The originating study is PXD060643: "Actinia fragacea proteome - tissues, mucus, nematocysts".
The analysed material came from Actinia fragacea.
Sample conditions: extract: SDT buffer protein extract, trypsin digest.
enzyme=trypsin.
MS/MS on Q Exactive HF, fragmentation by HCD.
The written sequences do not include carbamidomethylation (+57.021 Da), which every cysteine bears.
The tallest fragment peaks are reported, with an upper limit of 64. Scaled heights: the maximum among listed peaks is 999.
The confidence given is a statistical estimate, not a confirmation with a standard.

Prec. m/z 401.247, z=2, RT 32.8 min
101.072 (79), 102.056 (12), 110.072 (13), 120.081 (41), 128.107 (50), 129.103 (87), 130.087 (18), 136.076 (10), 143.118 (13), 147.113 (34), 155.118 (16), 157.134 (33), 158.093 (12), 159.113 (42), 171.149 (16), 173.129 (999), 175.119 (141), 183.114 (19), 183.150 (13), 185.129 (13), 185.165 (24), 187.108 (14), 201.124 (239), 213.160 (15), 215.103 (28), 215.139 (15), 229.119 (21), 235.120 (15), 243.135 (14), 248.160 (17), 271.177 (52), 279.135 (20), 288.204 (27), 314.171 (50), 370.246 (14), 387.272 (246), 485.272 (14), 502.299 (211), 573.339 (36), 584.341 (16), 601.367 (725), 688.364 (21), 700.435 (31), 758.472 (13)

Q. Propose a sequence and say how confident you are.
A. TVVDVLR
Estimated confidence: 0.99

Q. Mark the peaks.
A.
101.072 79 none
102.056 12 none
110.072 13 none
120.081 41 none
128.107 50 none
129.103 87 none
130.087 18 none
136.076 10 none
143.118 13 none
147.113 34 none
155.118 16 none
157.134 33 none
158.093 12 y1-NH3
159.113 42 none
171.149 16 none
173.129 999 a2
175.119 141 y1
183.114 19 b2-H2O
183.150 13 none
185.129 13 none
185.165 24 VL-CO internal
187.108 14 VD-CO internal
201.124 239 b2
213.160 15 VL internal
215.103 28 VD internal
215.139 15 none
229.119 21 none
235.120 15 none
243.135 14 none
248.160 17 none
271.177 52 y2-NH3
279.135 20 none
288.204 27 y2
314.171 50 VVD internal
370.246 14 y3-NH3
387.272 246 y3
485.272 14 y4-NH3
502.299 211 y4
573.339 36 none
584.341 16 y5-NH3
601.367 725 y5
688.364 21 none
700.435 31 y6
758.472 13 none

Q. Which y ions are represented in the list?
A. y1, y2, y3, y4, y5 and y6.

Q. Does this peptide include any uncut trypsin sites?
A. Count: 0.

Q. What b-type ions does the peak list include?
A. b2.

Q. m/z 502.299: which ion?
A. The signal at m/z 502.299 corresponds to y4, namely the last 4 residues (DVLR), charge 1+.